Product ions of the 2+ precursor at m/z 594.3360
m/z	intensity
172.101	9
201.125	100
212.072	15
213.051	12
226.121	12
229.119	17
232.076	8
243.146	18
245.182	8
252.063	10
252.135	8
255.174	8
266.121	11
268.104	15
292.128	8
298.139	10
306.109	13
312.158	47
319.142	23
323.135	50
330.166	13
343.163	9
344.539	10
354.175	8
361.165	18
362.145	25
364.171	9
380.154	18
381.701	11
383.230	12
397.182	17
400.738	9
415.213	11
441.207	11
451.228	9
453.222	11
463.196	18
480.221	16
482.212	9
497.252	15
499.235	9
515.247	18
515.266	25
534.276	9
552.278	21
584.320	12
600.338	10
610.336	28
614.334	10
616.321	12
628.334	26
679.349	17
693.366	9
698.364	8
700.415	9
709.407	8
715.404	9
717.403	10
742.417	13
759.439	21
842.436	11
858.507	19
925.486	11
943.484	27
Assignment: DLTVGNNKTLL
Conf.: 99%
Modified residues: none
Calculated mass: 1186.6558 Da
Precursor mass error: +1.4 ppm
Backbone bonds with an ion: 5 of 10
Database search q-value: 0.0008
Measured neutral mass: 1186.657 Da
Order not fixed by the main ion series: D1-L2, G5-K8
Fragment assignments: 201.125 -> a2, 229.119 -> b2, 245.182 -> y2, 312.158 -> b3-H2O, 330.166 -> b3, 742.417 -> y7-NH3, 759.439 -> y7, 842.436 -> b8, 858.507 -> y8, 925.486 -> b9-H2O, 943.484 -> b9

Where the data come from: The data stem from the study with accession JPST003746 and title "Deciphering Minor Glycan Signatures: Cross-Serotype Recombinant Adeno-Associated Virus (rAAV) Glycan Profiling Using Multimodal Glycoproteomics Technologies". rAAV preparations enriched with Urtica dioica lectin at protein level, optionally Asp-N digested and glycopeptides re-enriched with UDA; LC-MS/MS on timsTOF fleX for glycopeptide identification. Recorded for this sample: organism: adeno-associated virus (recombinant vector); material: purified recombinant AAV vector preparation. The proteins were cleaved with Asp-N. Recorded on timsTOF fleX MALDI-2.